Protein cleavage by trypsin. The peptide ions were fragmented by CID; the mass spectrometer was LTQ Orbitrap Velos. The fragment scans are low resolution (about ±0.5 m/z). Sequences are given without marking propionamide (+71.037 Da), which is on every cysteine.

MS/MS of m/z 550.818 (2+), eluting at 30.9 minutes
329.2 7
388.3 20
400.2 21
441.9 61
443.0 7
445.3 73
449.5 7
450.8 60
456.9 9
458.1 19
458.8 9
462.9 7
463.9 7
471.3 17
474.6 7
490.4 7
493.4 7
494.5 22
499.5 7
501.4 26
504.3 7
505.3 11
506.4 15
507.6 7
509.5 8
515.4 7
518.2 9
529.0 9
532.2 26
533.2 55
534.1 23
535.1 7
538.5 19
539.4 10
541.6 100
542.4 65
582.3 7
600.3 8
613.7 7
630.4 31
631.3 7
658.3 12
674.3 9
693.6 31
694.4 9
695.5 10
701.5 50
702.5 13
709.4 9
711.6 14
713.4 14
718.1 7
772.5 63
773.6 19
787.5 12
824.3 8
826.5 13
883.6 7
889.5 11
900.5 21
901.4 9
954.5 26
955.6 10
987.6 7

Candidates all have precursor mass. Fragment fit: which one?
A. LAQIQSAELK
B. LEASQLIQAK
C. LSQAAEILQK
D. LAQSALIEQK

Answer: C (LSQAAEILQK).

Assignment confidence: 0.99
Fragment ions: 388.3 y3 | 501.4 y4 | 630.4 y5 | 701.5 y6 | 772.5 y7 | 900.5 y8 | 450.8 y8++ | 987.6 y9 | 494.5 y9++ | 329.2 b3 | 400.2 b4 | 471.3 b5 | 600.3 b6 | 713.4 b7 | 826.5 b8 | 954.5 b9 | 883.6 y8-NH3 | 582.3 b6-H2O | 541.6 prec-H2O++ | 631.3 y5 isotope | 702.5 y6 isotope | 773.6 y7 isotope | 901.4 y8 isotope | 955.6 b9 isotope